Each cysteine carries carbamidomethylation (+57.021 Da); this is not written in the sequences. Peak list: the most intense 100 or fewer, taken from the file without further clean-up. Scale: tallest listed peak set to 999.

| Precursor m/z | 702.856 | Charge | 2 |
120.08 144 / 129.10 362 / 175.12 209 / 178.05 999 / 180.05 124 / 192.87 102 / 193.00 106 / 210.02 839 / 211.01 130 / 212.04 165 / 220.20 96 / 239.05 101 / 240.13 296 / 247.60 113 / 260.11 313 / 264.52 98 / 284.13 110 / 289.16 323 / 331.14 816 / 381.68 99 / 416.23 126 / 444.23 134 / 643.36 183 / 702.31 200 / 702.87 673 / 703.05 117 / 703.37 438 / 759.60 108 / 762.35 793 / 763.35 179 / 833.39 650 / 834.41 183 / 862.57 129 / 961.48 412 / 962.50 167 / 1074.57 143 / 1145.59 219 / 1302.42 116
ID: VCAIKAPGFGDNR (confidence 99%)
Mods: only the fixed ones; Chemical formula: C60H97N19O18S; Matched intensity: 47%
Ions assigned: imm(F) = 120.08; y1+ = 175.12; b2+ = 260.11; y2+ = 289.16; b3+ = 331.14; y7++ = 381.68; a4+ = 416.23; b4+ = 444.23; b6+ = 643.36; y7+ = 762.35; y7+ M+1 = 763.35; y8+ = 833.39; y8+ M+1 = 834.41; y9+ = 961.48; y10+ = 1074.57; y11+ = 1145.59

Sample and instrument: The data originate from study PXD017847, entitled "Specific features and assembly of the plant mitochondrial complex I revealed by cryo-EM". This one is from Brassica oleracea var. botrytis. What were the spectra measured on? Q Exactive.